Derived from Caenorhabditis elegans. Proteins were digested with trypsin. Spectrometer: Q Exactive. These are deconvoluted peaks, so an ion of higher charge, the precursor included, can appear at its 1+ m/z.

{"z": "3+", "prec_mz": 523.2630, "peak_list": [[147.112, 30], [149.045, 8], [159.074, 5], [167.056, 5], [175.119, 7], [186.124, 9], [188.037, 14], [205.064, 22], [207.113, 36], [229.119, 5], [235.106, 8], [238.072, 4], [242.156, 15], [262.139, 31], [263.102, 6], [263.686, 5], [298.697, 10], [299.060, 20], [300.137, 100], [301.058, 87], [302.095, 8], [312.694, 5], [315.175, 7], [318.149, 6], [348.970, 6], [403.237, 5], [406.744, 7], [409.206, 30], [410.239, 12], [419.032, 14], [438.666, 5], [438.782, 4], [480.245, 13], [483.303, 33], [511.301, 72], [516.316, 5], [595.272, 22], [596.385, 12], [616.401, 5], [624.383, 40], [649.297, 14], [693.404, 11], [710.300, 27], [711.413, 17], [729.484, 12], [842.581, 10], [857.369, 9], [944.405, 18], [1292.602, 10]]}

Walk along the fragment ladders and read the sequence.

The neutral mass calculated from the precursor m/z 523.2630 and charge 3+ is 1566.767 Da.

Series: y; read from: C-terminus; start: water plus a proton (19.018):
y1 147.112: +128.094 = K
y2 262.139: +115.027 = D
y3 409.206: +147.067 = F
y4 480.245: +71.039 = A
y5 595.272: +115.027 = D
y6 710.300: +115.028 = D
y7 857.369: +147.069 = F
y8 944.405: +87.036 = S
From the last y ion to the intact peptide (MH+): 623.37 = a gap, left open

Series: b; read from: N-terminus; start: a proton (1.007):
b2 159.074: +158.067 = a mass that would fit A + S, or G + T
b3 315.175: +156.101 = R
b5 511.301: +196.126 = a mass that would fit P + V
b6 624.383: +113.082 = L/I
b7 711.413: +87.030 = S

Together the steps give <gap 158.067>R<gap 196.126>LSFDDAFDK, with each open stretch written as its mass. L stands for leucine or isoleucine, which have the same mass.

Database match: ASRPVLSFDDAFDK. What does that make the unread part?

- AS: calculated 158.069, observed 158.067
- PV: calculated 196.121, observed 196.126
The whole peptide comes to 1566.768 Da, against 1566.767 measured.

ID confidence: 0.99
Ion assignments:
- y(1)+, 147.112
- b(2)+, 159.074
- y(2)+, 262.139
- int DDA, 302.095
- b(6)++, 312.694
- b(3)+, 315.175
- y(3)+, 409.206
- y(4)+, 480.245
- a(5)+, 483.303
- b(5)+, 511.301
- y(5)+, 595.272
- a(6)+, 596.385
- b(6)+, 624.383
- b(7)-H2O+, 693.404
- y(6)+, 710.300
- b(7)+, 711.413
- y(7)+, 857.369
- y(8)+, 944.405